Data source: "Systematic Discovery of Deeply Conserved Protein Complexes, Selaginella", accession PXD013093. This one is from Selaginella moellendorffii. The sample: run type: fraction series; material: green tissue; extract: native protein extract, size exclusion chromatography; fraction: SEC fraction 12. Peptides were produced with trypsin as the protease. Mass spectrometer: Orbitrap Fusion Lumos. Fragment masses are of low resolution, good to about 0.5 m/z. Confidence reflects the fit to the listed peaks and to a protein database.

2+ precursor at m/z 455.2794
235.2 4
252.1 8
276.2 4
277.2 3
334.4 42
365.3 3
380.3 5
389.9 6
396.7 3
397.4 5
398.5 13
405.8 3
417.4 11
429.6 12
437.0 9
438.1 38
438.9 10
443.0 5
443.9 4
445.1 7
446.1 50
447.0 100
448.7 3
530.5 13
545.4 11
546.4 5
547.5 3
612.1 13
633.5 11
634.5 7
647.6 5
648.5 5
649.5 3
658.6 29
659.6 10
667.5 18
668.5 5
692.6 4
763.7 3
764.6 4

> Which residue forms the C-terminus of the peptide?
Lysine, K.

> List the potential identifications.
NHLTILAK (prob. 98%)

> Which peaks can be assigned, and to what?
545.4 = y5; 658.6 = y6; 398.5 = y7²⁺; 252.1 = b2; 365.3 = b3; 692.6 = b6; 763.7 = b7; 235.2 = b2-NH3; 446.1 = precursor-H2O²⁺; 546.4 = y5 M+1; 659.6 = y6 M+1

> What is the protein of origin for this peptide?
Eukaryotic translation initiation factor 3 subunit A (SELMODRAFT_183715, D8SY31), residues 520 to 527; the same sequence is also encoded elsewhere (other genes: 1).

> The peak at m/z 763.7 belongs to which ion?
Identity of m/z 763.7: b7 - the first 7 residues (NHLTILA), charge 1+.